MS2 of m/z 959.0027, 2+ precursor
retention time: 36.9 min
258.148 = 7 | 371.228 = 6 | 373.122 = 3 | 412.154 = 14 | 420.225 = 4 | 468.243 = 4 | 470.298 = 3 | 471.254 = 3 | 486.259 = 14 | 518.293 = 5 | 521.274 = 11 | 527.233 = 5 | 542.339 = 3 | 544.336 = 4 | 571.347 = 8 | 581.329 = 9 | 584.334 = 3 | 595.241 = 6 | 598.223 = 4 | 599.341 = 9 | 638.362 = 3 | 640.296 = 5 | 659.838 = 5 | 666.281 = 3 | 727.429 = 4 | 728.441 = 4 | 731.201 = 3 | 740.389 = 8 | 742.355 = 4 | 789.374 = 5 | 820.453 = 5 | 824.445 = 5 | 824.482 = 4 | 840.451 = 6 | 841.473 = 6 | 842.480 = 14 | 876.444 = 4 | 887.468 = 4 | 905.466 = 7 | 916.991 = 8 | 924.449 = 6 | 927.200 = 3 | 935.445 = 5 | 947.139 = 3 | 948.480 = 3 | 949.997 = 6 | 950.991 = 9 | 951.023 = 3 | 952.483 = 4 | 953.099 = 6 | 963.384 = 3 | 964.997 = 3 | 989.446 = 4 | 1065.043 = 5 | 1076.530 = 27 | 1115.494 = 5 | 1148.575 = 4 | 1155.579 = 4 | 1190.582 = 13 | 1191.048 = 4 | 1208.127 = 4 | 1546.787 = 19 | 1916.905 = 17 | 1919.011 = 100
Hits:
1) SVALDLKNPESIETC(+57.02)LK (0.99)
Mods: carbamidomethylation on C15; Molecular formula: C82H141N21O29S; Precursor mass error: -0.9 ppm; Matched intensity: 34%; Bond coverage: 8 of 16; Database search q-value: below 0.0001; Protein match: Alpha-methylacyl-CoA racemase (CCNA_01917, A0A0H3C7Q8); Location: 57-73; Protein's organism: Caulobacter vibrioides; Measured neutral mass: 1915.991 Da; Residues whose order the peaks leave open: S1-A3, P9-E13, C15-K17
Explained peaks:
b3+	258.148
b4+	371.228
y3+	420.225
b5-H2O+	468.243
int(LDLK)	470.298
int(DLKN)	471.254
b5+	486.259
y4+	521.274
a6+	571.347
b6-H2O+	581.329
b6+	599.341
y11++	659.838
b7+	727.429
b14-H2O++	740.389
b8-NH3+	824.445
b8+	841.473
parent-H2O++	949.997
y9+	1076.530
y10+	1190.582
y13+	1546.787

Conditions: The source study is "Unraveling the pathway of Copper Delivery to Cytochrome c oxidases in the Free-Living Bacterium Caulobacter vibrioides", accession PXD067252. In terms of species, the sample is from Caulobacter vibrioides NA1000. Conditions of this sample: strain: NA1000; material: whole cells. Proteins were digested with trypsin. Acquired on timsTOF Pro.